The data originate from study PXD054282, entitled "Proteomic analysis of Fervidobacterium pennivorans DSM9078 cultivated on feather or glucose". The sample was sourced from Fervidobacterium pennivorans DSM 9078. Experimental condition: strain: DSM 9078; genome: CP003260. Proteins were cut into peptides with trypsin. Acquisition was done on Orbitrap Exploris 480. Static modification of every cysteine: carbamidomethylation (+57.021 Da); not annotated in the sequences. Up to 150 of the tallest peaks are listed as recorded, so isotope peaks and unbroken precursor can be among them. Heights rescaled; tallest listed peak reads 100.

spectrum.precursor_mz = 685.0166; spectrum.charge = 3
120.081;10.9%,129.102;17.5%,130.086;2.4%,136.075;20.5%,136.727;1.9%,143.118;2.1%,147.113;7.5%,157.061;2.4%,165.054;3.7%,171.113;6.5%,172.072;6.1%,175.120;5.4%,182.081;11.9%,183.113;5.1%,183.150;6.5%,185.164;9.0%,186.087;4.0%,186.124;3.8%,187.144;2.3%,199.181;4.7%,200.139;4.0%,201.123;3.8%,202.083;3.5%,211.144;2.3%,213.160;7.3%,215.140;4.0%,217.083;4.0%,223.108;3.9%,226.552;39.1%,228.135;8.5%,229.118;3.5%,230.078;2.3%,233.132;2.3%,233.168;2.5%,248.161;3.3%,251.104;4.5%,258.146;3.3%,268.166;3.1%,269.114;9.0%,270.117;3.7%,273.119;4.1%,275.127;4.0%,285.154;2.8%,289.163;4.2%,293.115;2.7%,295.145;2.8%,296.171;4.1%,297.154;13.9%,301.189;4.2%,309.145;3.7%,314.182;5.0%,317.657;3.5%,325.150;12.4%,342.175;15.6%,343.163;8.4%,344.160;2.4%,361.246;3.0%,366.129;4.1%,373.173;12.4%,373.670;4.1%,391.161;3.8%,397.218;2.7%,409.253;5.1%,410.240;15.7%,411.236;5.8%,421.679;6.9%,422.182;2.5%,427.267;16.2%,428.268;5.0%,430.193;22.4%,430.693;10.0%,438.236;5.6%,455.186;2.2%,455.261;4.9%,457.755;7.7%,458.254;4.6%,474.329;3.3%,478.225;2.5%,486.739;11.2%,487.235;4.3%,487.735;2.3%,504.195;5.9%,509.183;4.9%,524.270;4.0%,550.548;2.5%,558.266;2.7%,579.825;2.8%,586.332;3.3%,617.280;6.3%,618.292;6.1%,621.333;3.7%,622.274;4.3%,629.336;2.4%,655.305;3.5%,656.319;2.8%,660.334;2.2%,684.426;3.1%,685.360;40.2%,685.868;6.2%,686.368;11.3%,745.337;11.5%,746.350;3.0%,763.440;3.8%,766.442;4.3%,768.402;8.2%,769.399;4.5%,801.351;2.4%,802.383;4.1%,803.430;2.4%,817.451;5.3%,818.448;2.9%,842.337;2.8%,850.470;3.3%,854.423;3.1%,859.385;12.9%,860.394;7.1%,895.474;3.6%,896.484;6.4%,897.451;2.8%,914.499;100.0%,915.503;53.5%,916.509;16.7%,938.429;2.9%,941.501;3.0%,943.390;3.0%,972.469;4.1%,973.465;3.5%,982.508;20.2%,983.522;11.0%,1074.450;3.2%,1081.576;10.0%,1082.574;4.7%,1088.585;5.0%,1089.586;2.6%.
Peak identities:
147.113  y1 +K
248.161  y2 +T
361.246  y3 +L
474.329  y4 +I
766.442  y6 +YE
895.474  y7 +E
982.508  y8 +S
1081.576  y9 +V
275.127  b2 +HH
504.195  b4 +DN
617.280  b5 +L
309.145  b5++
745.337  b6 +Q
373.173  b6++
859.385  b7 +N
430.193  b7++
972.469  b8 +L
486.739  b8++
129.102  y1-H2O
130.086  y1-NH3
421.679  b7-NH3++
478.225  b8-NH3++
343.163  int DNL
455.261  int QNLV
136.075  imm Y
422.182  b7-NH3++ isotope
430.693  b7++ isotope
860.394  b7 isotope
973.465  b8 isotope
1082.574  y9 isotope
Sequence: HHDNLQNLVSEYEILTK (confidence 99%)
PTMs: none
Precursor mass error: +0.2 ppm
Protein: CRISPR system single-strand-specific deoxyribonuclease Cas10/Csm1 (subtype III-A) (Ferpe_1554, H9UDM8)